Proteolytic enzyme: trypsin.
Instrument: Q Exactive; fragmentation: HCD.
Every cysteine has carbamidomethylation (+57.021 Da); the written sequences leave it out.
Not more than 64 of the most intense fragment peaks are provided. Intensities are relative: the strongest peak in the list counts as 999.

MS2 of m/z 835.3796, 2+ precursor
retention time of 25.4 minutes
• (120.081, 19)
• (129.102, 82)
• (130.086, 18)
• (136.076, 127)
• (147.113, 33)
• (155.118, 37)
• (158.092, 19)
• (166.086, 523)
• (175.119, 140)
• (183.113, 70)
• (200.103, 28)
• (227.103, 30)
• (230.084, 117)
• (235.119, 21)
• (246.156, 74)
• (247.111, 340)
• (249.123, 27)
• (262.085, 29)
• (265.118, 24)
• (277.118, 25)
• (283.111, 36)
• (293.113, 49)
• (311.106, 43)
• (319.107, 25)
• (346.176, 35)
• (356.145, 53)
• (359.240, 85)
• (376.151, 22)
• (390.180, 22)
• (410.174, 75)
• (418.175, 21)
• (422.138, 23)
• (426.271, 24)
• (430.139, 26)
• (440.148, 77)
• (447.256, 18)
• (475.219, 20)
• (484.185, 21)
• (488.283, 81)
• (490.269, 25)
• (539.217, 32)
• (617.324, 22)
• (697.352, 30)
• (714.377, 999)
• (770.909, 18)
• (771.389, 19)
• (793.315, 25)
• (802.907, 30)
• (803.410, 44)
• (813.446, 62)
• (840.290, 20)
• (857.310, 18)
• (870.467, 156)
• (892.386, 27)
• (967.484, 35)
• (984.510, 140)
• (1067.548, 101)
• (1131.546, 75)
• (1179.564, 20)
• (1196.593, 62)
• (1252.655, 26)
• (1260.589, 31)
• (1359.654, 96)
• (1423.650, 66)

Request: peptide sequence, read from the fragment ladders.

The precursor's neutral mass is 1668.745 Da, given m/z 835.3796 and charge 2+.

y ladder from the C-terminus, baseline water + proton = 19.018:
y1 175.119: +156.101 = R
y2 246.156: +71.037 = A
y3 359.240: +113.084 = L/I
y4 488.283: +129.043 = E
y5 617.324: +129.041 = E
y6 714.377: +97.053 = P
y7 813.446: +99.069 = V
y8 870.467: +57.021 = G
y9 984.510: +114.043 = N
y10 1131.546: +147.036 = M(+15.99)
y11 1260.589: +129.043 = E
y12 1423.650: +163.061 = Y
Last y ion to MH+: 246.10 = a gap that could be M(+15.99) + V

b-ion series, N-terminus onward, starting at 1.007 (a proton):
b2 247.111: +246.104 = a gap that could be M(+15.99) + V
b3 410.174: +163.063 = Y
b4 539.217: +129.043 = E
b ion 857.310: +318.093 = unidentified residues

From these steps alone: <gap 246.104>YEM[Oxidation]NGVPEELAR. Any L could be I.

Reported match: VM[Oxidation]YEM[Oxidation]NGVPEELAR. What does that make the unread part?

The gap of 246.104 is VM[Oxidation], calculated 246.104.
Calculated mass 1668.749 Da; observed 1668.745 Da.

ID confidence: 99%
Explained peaks: imm Y (136.076); y1-NH3 (158.092); y1 (175.119); b2-CH4SO (183.113); internal PE (227.103); y2 (246.156); b2 (247.111); internal M[Oxidation]N (262.085); internal YE-CO (265.118); internal M[Oxidation]Y-CO (283.111); internal YE (293.113); internal M[Oxidation]Y (311.106); internal M[Oxidation]NG (319.107); b3-CH4SO (346.176); internal PEE (356.145); y3 (359.240); b3 (410.174); internal M[Oxidation]NGV (418.175); internal M[Oxidation]YE-H2O (422.138); internal M[Oxidation]YE (440.148); b4-CH4SO (475.219); y4 (488.283); b4 (539.217); y5 (617.324); y6-NH3 (697.352); y6 (714.377); b7-CH4SO (793.315); y7 (813.446); b7-NH3 (840.290); b7 (857.310); y8 (870.467); b8-CH4SO (892.386); y9-NH3 (967.484); y9 (984.510); y10-CH4SO (1067.548); y10 (1131.546); y11-CH4SO (1196.593); y11 (1260.589); y12-CH4SO (1359.654); y12 (1423.650)